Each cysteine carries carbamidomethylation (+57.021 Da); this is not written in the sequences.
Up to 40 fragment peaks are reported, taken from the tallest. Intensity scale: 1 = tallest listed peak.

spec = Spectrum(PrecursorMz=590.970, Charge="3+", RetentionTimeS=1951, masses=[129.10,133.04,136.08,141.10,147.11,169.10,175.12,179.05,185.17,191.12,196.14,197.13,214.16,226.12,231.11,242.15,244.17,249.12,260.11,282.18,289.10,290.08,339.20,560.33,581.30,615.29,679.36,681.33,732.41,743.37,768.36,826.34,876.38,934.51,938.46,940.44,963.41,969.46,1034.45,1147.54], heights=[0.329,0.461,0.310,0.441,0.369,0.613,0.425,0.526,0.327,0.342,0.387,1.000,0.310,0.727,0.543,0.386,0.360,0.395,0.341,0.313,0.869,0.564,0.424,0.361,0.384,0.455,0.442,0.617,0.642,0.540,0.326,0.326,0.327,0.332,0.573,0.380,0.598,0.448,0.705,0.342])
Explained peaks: 175.12: y1, 615.29: y5, 876.38: y8, 963.41: y9, 1034.45: y10, 1147.54: y11, 743.37: y15++, 197.13: b2-H2O, 226.12: internal APG, 242.15: internal GAL, 339.20: internal PGAL
Putative peptide: ITAPGALLASSSSSSEHR
How sure: strong
PTMs: none
Explained intensity: 32%
Bond coverage: 7 of 17
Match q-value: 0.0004
Stretches of unproven order: I1-A3, P4-L7, S14-H17

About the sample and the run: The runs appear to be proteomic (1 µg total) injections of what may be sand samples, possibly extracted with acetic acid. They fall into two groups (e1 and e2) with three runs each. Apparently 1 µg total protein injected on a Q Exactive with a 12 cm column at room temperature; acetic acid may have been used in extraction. The sample was digested using trypsin. The data were collected using HCD fragmentation.